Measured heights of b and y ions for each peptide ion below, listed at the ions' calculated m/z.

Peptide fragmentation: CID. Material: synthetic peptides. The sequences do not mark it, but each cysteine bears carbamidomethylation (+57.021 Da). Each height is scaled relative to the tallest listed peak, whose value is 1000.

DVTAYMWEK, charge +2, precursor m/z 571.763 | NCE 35
> 215.103,212 (b2)
> 276.155,21 (y2)
> 297.141,1 (y4^2+)
> 316.150,96 (b3)
> 378.673,4 (y5^2+)
> 387.187,69 (b4)
> 414.191,2 (y6^2+)
> 462.235,103 (y3)
> 464.715,282 (y7^2+)
> 514.250,19 (y8^2+)
> 550.251,126 (b5)
> 593.275,161 (y4)
> 681.291,81 (b6)
> 756.339,416 (y5)
> 827.376,252 (y6)
> 867.371,37 (b7)
> 928.423,1000 (y7)
> 996.413,90 (b8)
> 1027.492,1 (y8)

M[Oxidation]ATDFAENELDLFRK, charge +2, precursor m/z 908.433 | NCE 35
> 303.214,75 (y2)
> 320.127,42 (b3)
> 435.154,352 (b4)
> 450.282,143 (y3)
> 517.785,36 (y8^2+)
> 563.366,1000 (y4)
> 582.223,145 (b5)
> 582.306,145 (y9^2+)
> 617.825,62 (y10^2+)
> 653.260,95 (b6)
> 678.393,357 (y5)
> 691.359,486 (y11^2+)
> 748.873,82 (y12^2+)
> 782.303,118 (b7)
> 791.477,310 (y6)
> 799.396,481 (y13^2+)
> 834.915,149 (y14^2+)
> 835.380,249 (b14^2+)
> 896.345,74 (b8)
> 920.520,174 (y7)
> 1025.388,147 (b9)
> 1034.563,509 (y8)
> 1138.472,98 (b10)
> 1163.605,498 (y9)
> 1234.643,473 (y10)
> 1253.499,466 (b11)
> 1366.583,85 (b12)
> 1381.711,453 (y11)
> 1496.738,200 (y12)
> 1513.651,44 (b13)
> 1597.786,50 (y13)
> 1668.823,12 (y14)
> 1669.753,52 (b14)

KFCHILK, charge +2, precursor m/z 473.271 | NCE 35
> 147.113,117 (y1)
> 260.197,156 (y2)
> 276.171,37 (b2)
> 287.134,14 (b4^2+)
> 343.676,91 (b5^2+)
> 373.281,71 (y3)
> 400.218,161 (b6^2+)
> 409.223,176 (y6^2+)
> 436.201,73 (b3)
> 510.340,88 (y4)
> 573.260,138 (b4)
> 670.370,400 (y5)
> 686.344,330 (b5)
> 799.428,774 (b6)
> 817.439,1000 (y6)

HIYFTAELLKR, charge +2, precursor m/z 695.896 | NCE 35
> 251.150,255 (b2)
> 303.214,14 (y2)
> 365.235,1 (y6^2+)
> 367.187,4 (b6^2+)
> 414.214,48 (b3)
> 416.298,21 (y3)
> 431.708,2 (b7^2+)
> 488.250,2 (b8^2+)
> 489.293,21 (y8^2+)
> 529.382,64 (y4)
> 561.282,51 (b4)
> 570.824,44 (y9^2+)
> 627.366,196 (y10^2+)
> 658.425,47 (y5)
> 662.330,26 (b5)
> 729.462,70 (y6)
> 733.367,19 (b6)
> 830.509,151 (y7)
> 862.409,39 (b7)
> 975.493,30 (b8)
> 977.578,268 (y8)
> 1088.578,49 (b9)
> 1140.641,1000 (y9)
> 1216.672,28 (b10)
> 1253.725,68 (y10)

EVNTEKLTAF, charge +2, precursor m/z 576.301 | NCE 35
> 166.086,221 (y1)
> 229.118,149 (b2)
> 237.123,573 (y2)
> 290.179,2 (y5^2+)
> 338.171,178 (y3)
> 343.161,91 (b3)
> 351.177,14 (b6^2+)
> 405.224,22 (y7^2+)
> 444.209,138 (b4)
> 451.255,137 (y4)
> 458.243,48 (b8^2+)
> 462.245,227 (y8^2+)
> 493.761,1000 (b9^2+)
> 579.350,20 (y5)
> 701.346,48 (b6)
> 708.393,462 (y6)
> 809.440,294 (y7)
> 814.430,172 (b7)
> 915.478,522 (b8)
> 923.483,631 (y8)
> 986.515,529 (b9)
> 1022.552,9 (y9)

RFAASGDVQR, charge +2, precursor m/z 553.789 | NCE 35
> 175.119,92 (y1)
> 267.145,2 (b5^2+)
> 295.656,1 (b6^2+)
> 303.178,14 (y2)
> 304.177,11 (b2)
> 331.167,4 (y6^2+)
> 353.169,4 (b7^2+)
> 366.685,4 (y7^2+)
> 375.214,17 (b3)
> 402.204,869 (y8^2+)
> 402.246,869 (y3)
> 446.251,29 (b4)
> 466.733,4 (b9^2+)
> 475.738,2 (y9^2+)
> 517.273,14 (y4)
> 533.283,33 (b5)
> 574.294,19 (y5)
> 590.305,22 (b6)
> 661.326,35 (y6)
> 705.331,1000 (b7)
> 732.363,38 (y7)
> 803.401,91 (y8)
> 804.400,146 (b8)
> 932.458,140 (b9)
> 950.469,167 (y9)

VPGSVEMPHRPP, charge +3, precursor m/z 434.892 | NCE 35
> 185.116,2 (y3^2+)
> 197.128,65 (b2)
> 213.123,33 (y2)
> 253.645,48 (y4^2+)
> 254.150,48 (b3)
> 302.172,106 (y5^2+)
> 341.182,10 (b4)
> 367.692,132 (y6^2+)
> 369.224,37 (y3)
> 440.250,3 (b5)
> 467.726,7 (b9^2+)
> 481.747,44 (y8^2+)
> 506.283,27 (y4)
> 525.263,64 (y9^2+)
> 545.777,10 (b10^2+)
> 553.774,673 (y10^2+)
> 569.293,52 (b6)
> 594.303,6 (b11^2+)
> 602.301,1000 (y11^2+)
> 603.336,189 (y5)
> 700.333,18 (b7)
> 734.377,16 (y6)
> 797.386,1 (b8)
> 863.419,5 (y7)
> 962.488,1 (y8)
> 1049.520,1 (y9)

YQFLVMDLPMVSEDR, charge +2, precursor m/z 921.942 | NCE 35
> 290.146,14 (y2)
> 292.129,65 (b2)
> 417.195,3 (y7^2+)
> 419.188,13 (y3)
> 439.198,98 (b3)
> 506.221,250 (y4)
> 552.282,101 (b4)
> 605.289,47 (y5)
> 646.305,11 (y11^2+)
> 651.350,235 (b5)
> 702.847,5 (y12^2+)
> 736.329,26 (y6)
> 776.381,56 (y13^2+)
> 782.391,131 (b6)
> 833.382,1000 (y7)
> 840.410,11 (y14^2+)
> 897.417,145 (b7)
> 946.466,267 (y8)
> 1010.502,431 (b8)
> 1061.493,406 (y9)
> 1107.554,18 (b9)
> 1192.534,994 (y10)
> 1238.595,34 (b10)
> 1291.602,414 (y11)
> 1337.663,202 (b11)
> 1404.686,121 (y12)
> 1424.695,18 (b12)
> 1551.755,176 (y13)
> 1553.738,13 (b13)
> 1668.765,16 (b14)

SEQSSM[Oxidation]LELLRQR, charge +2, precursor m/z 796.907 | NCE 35
> 303.178,118 (y2)
> 345.140,67 (b3)
> 407.748,26 (y6^2+)
> 432.173,48 (b4)
> 459.279,70 (y3)
> 519.205,27 (b5)
> 537.808,51 (y8^2+)
> 572.363,54 (y4)
> 581.324,49 (y9^2+)
> 666.240,63 (b6)
> 685.447,486 (y5)
> 688.869,858 (y11^2+)
> 709.851,41 (b12^2+)
> 753.391,128 (y12^2+)
> 779.324,1000 (b7)
> 814.489,34 (y6)
> 908.367,74 (b8)
> 927.573,50 (y7)
> 1021.451,50 (b9)
> 1074.609,19 (y8)
> 1134.535,32 (b10)
> 1161.641,6 (y9)
> 1248.673,14 (y10)
> 1290.636,99 (b11)
> 1376.731,2 (y11)
> 1418.694,99 (b12)

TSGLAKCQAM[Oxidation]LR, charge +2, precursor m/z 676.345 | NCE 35
> 246.108,80 (b3)
> 288.203,46 (y2)
> 359.193,80 (b4)
> 397.686,5 (y6^2+)
> 430.230,230 (b5)
> 435.238,54 (y3)
> 459.229,11 (b9^2+)
> 461.733,146 (y7^2+)
> 497.252,244 (y8^2+)
> 506.276,147 (y4)
> 532.747,36 (b10^2+)
> 553.794,107 (y9^2+)
> 558.325,70 (b6)
> 582.305,449 (y10^2+)
> 589.289,32 (b11^2+)
> 625.821,78 (y11^2+)
> 634.334,228 (y5)
> 718.355,76 (b7)
> 794.365,1000 (y6)
> 846.414,75 (b8)
> 917.451,60 (b9)
> 922.460,541 (y7)
> 993.497,436 (y8)
> 1064.486,36 (b10)
> 1106.581,9 (y9)
> 1163.602,33 (y10)
> 1177.570,60 (b11)

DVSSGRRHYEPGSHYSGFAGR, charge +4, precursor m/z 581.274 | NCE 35
> 175.119,6 (y1)
> 215.103,7 (b2)
> 232.140,10 (y2)
> 253.468,2 (b7^3+)
> 254.137,1 (y5^2+)
> 297.653,2 (y6^2+)
> 299.155,1 (b8^3+)
> 301.648,8 (b6^2+)
> 302.135,4 (b3)
> 303.178,33 (y3)
> 327.823,1 (y9^3+)
> 346.830,1 (y10^3+)
> 353.509,2 (b9^3+)
> 379.181,55 (y11^3+)
> 379.185,55 (y7^2+)
> 379.699,55 (b7^2+)
> 389.167,1 (b4)
> 396.523,1 (b10^3+)
> 422.195,2 (y12^3+)
> 446.188,2 (b5)
> 447.881,48 (b12^3+)
> 448.228,48 (b8^2+)
> 450.246,56 (y4)
> 476.892,7 (b13^3+)
> 491.230,8 (y9^2+)
> 507.267,397 (y5)
> 519.741,6 (y10^2+)
> 522.578,399 (b14^3+)
> 529.760,18 (b9^2+)
> 568.268,258 (y11^2+)
> 574.269,10 (y15^3+)
> 594.281,846 (b10^2+)
> 594.299,846 (y6)
> 602.289,10 (b6)
> 605.943,308 (b16^3+)
> 624.951,22 (b17^3+)
> 626.303,14 (y16^3+)
> 632.789,3 (y12^2+)
> 642.808,6 (b11^2+)
> 645.310,12 (y17^3+)
> 671.318,52 (b12^2+)
> 674.321,32 (y18^3+)
> 697.652,70 (b19^3+)
> 703.332,16 (y19^3+)
> 714.834,384 (b13^2+)
> 716.660,43 (b20^3+)
> 757.363,237 (y7)
> 758.390,118 (b7)
> 783.364,1000 (b14^2+)
> 860.901,1 (y15^2+)
> 864.896,10 (b15^2+)
> 894.422,2 (y8)
> 895.449,3 (b8)
> 908.411,1 (b16^2+)
> 936.922,5 (b17^2+)
> 938.951,1 (y16^2+)
> 967.462,1 (y17^2+)
> 981.454,1 (y9)
> 1010.456,1 (b18^2+)
> 1038.475,1 (y10)
> 1058.513,1 (b9)
> 1074.486,1 (b20^2+)
> 1135.528,3 (y11)
> 1187.555,1 (b10)
> 1264.571,1 (y12)
> 1341.629,1 (b12)
> 1428.661,1 (b13)